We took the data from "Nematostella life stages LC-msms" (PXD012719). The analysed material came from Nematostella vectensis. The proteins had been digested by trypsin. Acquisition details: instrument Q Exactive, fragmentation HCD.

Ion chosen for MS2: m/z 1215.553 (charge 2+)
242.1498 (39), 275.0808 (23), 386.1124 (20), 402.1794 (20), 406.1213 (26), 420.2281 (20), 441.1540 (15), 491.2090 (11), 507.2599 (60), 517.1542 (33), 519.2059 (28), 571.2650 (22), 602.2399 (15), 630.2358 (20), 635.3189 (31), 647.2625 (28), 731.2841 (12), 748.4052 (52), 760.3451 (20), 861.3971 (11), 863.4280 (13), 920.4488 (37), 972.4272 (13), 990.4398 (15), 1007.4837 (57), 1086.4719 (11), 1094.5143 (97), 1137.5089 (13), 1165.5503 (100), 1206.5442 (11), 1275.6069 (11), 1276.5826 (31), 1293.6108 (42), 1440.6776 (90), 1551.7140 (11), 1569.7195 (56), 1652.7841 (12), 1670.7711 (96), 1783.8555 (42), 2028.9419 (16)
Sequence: LQC[+57.0215]GGMLTEFQASSGDLQSC[+57.0215]LK [almost certain, 99%]
Formula: C100H164N28O36S3; Neutral mass: 2429.091 Da; Order taken from the database: L1-Q2, G4-M6, C20-K22
Ions assigned: 242.1498 b2+ | 275.0808 internal C[+57.0215]GG | 402.1794 b3+ | 406.1213 internal C[+57.0215]GGM | 420.2281 y3+ | 507.2599 y4+ | 630.2358 b6-NH3+ | 635.3189 y5+ | 647.2625 b6+ | 748.4052 y6+ | 760.3451 b7+ | 861.3971 b8+ | 863.4280 y7+ | 920.4488 y8+ | 972.4272 b9-H2O+ | 990.4398 b9+ | 1007.4837 y9+ | 1086.4719 y20-NH3++ | 1094.5143 y10+ | 1137.5089 b10+ | 1165.5503 y11+ | 1206.5442 precursor-H2O++ | 1275.6069 y12-H2O+ | 1276.5826 y12-NH3+ | 1293.6108 y12+ | 1440.6776 y13+ | 1551.7140 y14-H2O+ | 1569.7195 y14+ | 1670.7711 y15+ | 1783.8555 y16+ | 2028.9419 y19+